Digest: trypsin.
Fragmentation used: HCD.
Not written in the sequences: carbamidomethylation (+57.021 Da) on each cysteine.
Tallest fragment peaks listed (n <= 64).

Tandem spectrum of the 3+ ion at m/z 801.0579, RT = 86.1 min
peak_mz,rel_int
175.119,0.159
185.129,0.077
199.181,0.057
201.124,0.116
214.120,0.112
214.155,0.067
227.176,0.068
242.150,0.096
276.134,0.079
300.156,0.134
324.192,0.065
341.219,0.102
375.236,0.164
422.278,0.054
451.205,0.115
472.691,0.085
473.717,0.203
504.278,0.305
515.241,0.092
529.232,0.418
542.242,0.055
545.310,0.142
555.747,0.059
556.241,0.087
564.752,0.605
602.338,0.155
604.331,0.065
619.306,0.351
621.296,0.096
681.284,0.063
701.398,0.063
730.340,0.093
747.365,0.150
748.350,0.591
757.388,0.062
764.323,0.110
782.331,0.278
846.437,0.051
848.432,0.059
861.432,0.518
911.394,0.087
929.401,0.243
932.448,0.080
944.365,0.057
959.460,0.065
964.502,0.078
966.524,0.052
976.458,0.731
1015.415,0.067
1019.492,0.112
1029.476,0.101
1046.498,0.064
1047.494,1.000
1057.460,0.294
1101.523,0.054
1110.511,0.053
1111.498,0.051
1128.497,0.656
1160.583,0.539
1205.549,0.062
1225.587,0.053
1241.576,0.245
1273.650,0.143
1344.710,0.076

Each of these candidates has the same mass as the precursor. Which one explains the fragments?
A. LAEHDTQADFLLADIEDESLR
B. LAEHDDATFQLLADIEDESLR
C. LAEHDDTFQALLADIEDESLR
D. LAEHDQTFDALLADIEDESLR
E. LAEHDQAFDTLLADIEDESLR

C - LAEHDDTFQALLADIEDESLR. For the b and y ions, the match counts are 15 for A, 16 for B, 20 for C, 18 for D and 15 for E.

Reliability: 0.99
Assigned peaks:
1047.49: y9
976.46: y8
1128.50: b10
564.75: b10++
748.35: y6
1160.58: y10
861.43: y7
529.23: b9++
619.31: y5
504.28: y4
1057.46: b9
782.33: b7
1241.58: b11
929.40: b8
375.24: y3
175.12: y1
300.16: internal LAD
201.12: internal SL
764.32: b7-H2O
621.30: b11++
730.34: y6-H2O
515.24: y9-H2O++
911.39: b8-H2O
556.24: b10-NH3++
276.13: internal FQ
185.13: b2
1344.71: y12
227.18: internal LL
681.28: b6
555.75: b10-H2O++
199.18: internal LL-CO